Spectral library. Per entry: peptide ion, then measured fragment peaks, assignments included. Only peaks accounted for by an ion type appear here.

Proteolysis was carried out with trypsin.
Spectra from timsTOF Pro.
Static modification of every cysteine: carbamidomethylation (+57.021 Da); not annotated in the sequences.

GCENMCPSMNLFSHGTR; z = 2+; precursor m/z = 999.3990
MZ=461.142|INT=27 b4
MZ=470.243|INT=50 y4
MZ=557.275|INT=37 y5
MZ=592.177|INT=100 b5
MZ=703.812|INT=25 y12++
MZ=704.339|INT=20 y6
MZ=724.218|INT=18 a6
MZ=735.183|INT=33 b6-NH3
MZ=752.205|INT=47 b6
MZ=826.355|INT=20 y14++
MZ=890.869|INT=20 y15++
MZ=931.479|INT=24 y8
MZ=990.883|INT=93 parent-NH3++
MZ=1246.608|INT=34 y11
Estimated confidence: 0.99

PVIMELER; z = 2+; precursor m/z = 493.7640
MZ=304.157|INT=3 y2
MZ=400.211|INT=4 y3-NH3
MZ=417.239|INT=19 y3
MZ=487.254|INT=7 internal IMEL
MZ=528.270|INT=7 y4-H2O
MZ=546.278|INT=7 y4
MZ=570.285|INT=3 b5
MZ=660.302|INT=5 y5-NH3
MZ=677.322|INT=53 y5
MZ=773.383|INT=2 y6-NH3
MZ=790.405|INT=100 y6
MZ=871.460|INT=2 y7-H2O
MZ=889.473|INT=57 y7
Estimated confidence: 0.99

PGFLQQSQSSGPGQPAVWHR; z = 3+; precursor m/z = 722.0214
MZ=283.137|INT=10 internal PGQ
MZ=302.147|INT=5 b3
MZ=312.172|INT=7 y2
MZ=340.159|INT=7 internal GPGQ
MZ=383.205|INT=14 y6++
MZ=387.235|INT=3 a4
MZ=415.230|INT=6 b4
MZ=481.227|INT=4 y3-NH3
MZ=498.250|INT=20 y3
MZ=515.757|INT=9 y9-NH3++
MZ=524.271|INT=15 y9++
MZ=543.286|INT=7 b5
MZ=544.267|INT=6 y10-NH3++
MZ=552.782|INT=13 y10++
MZ=596.306|INT=4 y11++
MZ=596.802|INT=6 y11++ M+1
MZ=597.319|INT=9 y4
MZ=668.354|INT=15 y5
MZ=671.343|INT=19 b6
MZ=716.348|INT=4 parent-NH3+++
MZ=716.680|INT=9 parent-NH3+++ M+1
MZ=748.369|INT=5 y6-NH3
MZ=758.379|INT=6 b7
MZ=765.406|INT=100 y6
MZ=875.426|INT=3 y16++
MZ=876.439|INT=5 y7-NH3
MZ=886.431|INT=15 b8
MZ=893.461|INT=8 y7
MZ=933.463|INT=4 y8-NH3
MZ=950.485|INT=6 y8
MZ=956.443|INT=5 b9-NH3
MZ=973.467|INT=7 b9
MZ=1033.994|INT=4 y19++
MZ=1047.536|INT=7 y9
MZ=1060.495|INT=7 b10
MZ=1099.504|INT=5 b11-H2O
MZ=1100.484|INT=3 b11-NH3
MZ=1117.510|INT=15 b11
MZ=1271.586|INT=3 b13
Estimated confidence: 0.99